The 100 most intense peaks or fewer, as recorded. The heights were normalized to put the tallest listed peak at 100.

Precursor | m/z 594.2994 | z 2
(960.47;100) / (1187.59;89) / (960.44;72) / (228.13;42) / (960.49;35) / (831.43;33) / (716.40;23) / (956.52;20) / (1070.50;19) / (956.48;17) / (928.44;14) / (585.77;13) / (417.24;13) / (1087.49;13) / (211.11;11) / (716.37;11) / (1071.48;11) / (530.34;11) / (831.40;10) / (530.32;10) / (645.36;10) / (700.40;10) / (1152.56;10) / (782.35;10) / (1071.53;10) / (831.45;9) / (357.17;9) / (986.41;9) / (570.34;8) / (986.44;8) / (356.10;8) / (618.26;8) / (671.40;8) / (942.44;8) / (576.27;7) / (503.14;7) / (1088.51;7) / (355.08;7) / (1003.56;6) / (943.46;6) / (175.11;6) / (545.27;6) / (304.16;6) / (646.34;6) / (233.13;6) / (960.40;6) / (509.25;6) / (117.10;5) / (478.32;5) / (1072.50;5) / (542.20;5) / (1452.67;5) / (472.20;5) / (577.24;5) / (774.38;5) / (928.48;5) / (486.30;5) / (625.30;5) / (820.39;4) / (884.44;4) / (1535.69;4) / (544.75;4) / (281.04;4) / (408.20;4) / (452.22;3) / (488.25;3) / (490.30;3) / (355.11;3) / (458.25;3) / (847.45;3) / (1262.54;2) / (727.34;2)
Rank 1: VQEDADLIER - 99%
Matched intensity: 45% | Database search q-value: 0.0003 | From protein: Gill-specific calpain (D915_007534, A0A4E0RLB3)
Peak assignments: 211.11 = b2-NH3, 228.13 = b2, 304.16 = y2, 417.24 = y3, 472.20 = b4, 530.34 = y4, 544.75 = y9++, 645.36 = y5, 716.40 = y6, 831.43 = y7, 884.44 = b8, 942.44 = y8-H2O, 960.47 = y8, 1070.50 = y9-H2O, 1071.48 = y9-NH3, 1088.51 = y9, 1187.59 = prec

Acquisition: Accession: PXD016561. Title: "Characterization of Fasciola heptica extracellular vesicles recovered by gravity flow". The sample comes from Fasciola hepatica. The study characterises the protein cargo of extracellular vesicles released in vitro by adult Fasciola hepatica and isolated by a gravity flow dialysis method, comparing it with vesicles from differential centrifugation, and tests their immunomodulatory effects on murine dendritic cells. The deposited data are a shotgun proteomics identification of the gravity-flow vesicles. The sample: material: extracellular vesicles from excretory-secretory products; time: adult stage, 5 h culture; extract: gravity flow dialysis isolation. The proteins underwent trypsin digestion.